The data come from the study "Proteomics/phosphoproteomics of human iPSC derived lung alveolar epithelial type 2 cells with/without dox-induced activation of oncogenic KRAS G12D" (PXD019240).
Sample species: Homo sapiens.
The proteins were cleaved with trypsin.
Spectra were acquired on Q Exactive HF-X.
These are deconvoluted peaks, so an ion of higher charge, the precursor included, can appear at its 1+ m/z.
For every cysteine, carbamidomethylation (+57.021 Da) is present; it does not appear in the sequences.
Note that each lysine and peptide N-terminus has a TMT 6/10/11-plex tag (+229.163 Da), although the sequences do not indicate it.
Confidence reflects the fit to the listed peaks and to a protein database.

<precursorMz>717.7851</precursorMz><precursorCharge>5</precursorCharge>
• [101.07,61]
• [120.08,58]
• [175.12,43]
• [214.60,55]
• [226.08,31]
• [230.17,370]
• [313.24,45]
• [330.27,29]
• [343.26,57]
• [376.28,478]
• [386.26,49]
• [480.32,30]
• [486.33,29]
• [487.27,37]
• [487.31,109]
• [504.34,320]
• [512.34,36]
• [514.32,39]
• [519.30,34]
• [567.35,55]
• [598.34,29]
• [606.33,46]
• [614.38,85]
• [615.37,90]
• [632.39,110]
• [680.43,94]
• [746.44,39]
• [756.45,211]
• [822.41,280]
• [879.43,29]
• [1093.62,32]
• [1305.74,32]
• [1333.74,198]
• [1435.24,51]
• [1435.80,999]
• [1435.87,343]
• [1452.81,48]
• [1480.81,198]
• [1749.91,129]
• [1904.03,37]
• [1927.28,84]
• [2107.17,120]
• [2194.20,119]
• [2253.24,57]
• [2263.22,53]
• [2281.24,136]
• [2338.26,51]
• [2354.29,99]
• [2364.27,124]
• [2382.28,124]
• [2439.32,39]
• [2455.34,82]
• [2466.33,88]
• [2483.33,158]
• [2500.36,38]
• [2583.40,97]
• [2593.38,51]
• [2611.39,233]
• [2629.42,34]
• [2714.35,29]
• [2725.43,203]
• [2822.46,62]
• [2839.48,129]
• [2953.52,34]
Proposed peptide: TTSSTDGPKFPGDKSSTTQNNNQQK
Assignment confidence: very strong
Mods: only the fixed ones; Monoisotopic mass: 3583.8890 Da; Bond coverage: 18 of 24; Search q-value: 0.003; Organism: Homo sapiens; Measured neutral mass: 3583.889 Da
Matched peaks:
• [101.07,61] imm Q
• [120.08,58] imm F
• [175.12,43] unassigned
• [214.60,55] unassigned
• [226.08,31] unassigned
• [230.17,370] intact tag
• [313.24,45] unassigned
• [330.27,29] unassigned
• [343.26,57] unassigned
• [376.28,478] y1
• [386.26,49] unassigned
• [480.32,30] unassigned
• [486.33,29] y2-H2O
• [487.27,37] unassigned
• [487.31,109] y2-NH3
• [504.34,320] y2
• [512.34,36] int(GPK)
• [514.32,39] unassigned
• [519.30,34] b3
• [567.35,55] unassigned
• [598.34,29] unassigned
• [606.33,46] b4
• [614.38,85] y3-H2O
• [615.37,90] y3-NH3
• [632.39,110] y3
• [680.43,94] unassigned
• [746.44,39] y4
• [756.45,211] unassigned
• [822.41,280] b6
• [879.43,29] b7
• [1093.62,32] unassigned
• [1305.74,32] a9
• [1333.74,198] b9
• [1435.24,51] unassigned
• [1435.80,999] unassigned
• [1435.87,343] unassigned
• [1452.81,48] a10
• [1480.81,198] b10
• [1749.91,129] b13
• [1904.03,37] unassigned
• [1927.28,84] unassigned
• [2107.17,120] b14
• [2194.20,119] b15
• [2253.24,57] a16
• [2263.22,53] b16-H2O
• [2281.24,136] b16
• [2338.26,51] unassigned
• [2354.29,99] a17
• [2364.27,124] b17-H2O
• [2382.28,124] b17
• [2439.32,39] unassigned
• [2455.34,82] a18
• [2466.33,88] b18-NH3
• [2483.33,158] b18
• [2500.36,38] unassigned
• [2583.40,97] a19
• [2593.38,51] b19-H2O
• [2611.39,233] b19
• [2629.42,34] unassigned
• [2714.35,29] unassigned
• [2725.43,203] b20
• [2822.46,62] b21-NH3
• [2839.48,129] b21
• [2953.52,34] b22